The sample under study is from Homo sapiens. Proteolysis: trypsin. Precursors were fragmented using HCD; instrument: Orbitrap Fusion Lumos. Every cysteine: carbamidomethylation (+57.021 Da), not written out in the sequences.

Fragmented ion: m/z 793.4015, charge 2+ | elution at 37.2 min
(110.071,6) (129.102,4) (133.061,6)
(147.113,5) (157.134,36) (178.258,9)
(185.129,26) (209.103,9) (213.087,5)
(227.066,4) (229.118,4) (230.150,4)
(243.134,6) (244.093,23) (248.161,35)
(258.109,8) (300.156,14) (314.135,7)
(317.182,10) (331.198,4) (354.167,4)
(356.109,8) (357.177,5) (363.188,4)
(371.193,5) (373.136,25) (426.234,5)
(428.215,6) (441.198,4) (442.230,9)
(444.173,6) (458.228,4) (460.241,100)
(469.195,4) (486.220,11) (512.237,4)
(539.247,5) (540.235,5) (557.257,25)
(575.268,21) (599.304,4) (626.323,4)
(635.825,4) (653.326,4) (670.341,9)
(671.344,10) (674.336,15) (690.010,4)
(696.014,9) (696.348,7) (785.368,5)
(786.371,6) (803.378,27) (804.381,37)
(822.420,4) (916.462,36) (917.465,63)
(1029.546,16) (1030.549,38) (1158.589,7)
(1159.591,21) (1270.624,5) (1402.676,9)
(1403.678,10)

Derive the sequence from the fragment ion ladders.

Taking the precursor at m/z 793.4015 with its charge of 2+, we get a neutral mass of 1584.788 Da.

y series | from C-terminus | start H2O + H+ (19.018):
y1 147.113: +128.095 = K
y2 248.161: +101.048 = T
y3 363.188: +115.027 = D
y4 460.241: +97.053 = P
y5 575.268: +115.027 = D
y6 674.336: +99.068 = V
y7 803.378: +129.042 = E
y8 916.462: +113.084 = L/I
y9 1029.546: +113.084 = L/I
y10 1158.589: +129.043 = E
Spacing between the final y ion and MH+: 427.21 = a stretch that the mass alone does not identify

b series (read from the N-terminus; start 1.007, a proton):
b2 185.129: +184.122 = a gap that could be A + L/I
b3 300.156: +115.027 = D
b4 428.215: +128.059 = Q
b5 557.257: +129.042 = E
b6 670.341: +113.084 = L/I

Result: <gap 184.122>DQELLEVDPDTK, incomplete where a mass is shown. Any L could be I.

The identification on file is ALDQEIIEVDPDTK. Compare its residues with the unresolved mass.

184.122 = AL (calculated 184.121)
Total: 1584.788 Da calculated, 1584.788 Da from the precursor.

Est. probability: 99%
Peak identities:
129.102	y1-H2O
147.113	y1
157.134	a2
185.129	b2
213.087	internal DP
229.118	internal LD
230.150	y2-H2O
243.134	internal EI
244.093	internal DQ
248.161	y2
258.109	internal QE
300.156	b3
314.135	internal PDT
357.177	internal LDQ
363.188	y3
371.193	internal QEI
373.136	internal DQE
428.215	b4
441.198	internal EVDP
442.230	y4-H2O
460.241	y4
486.220	internal LDQE
539.247	b5-H2O
540.235	b5-NH3
557.257	b5
575.268	y5
670.341	b6
674.336	y6
785.368	y7-H2O
803.378	y7
916.462	y8
1029.546	y9
1158.589	y10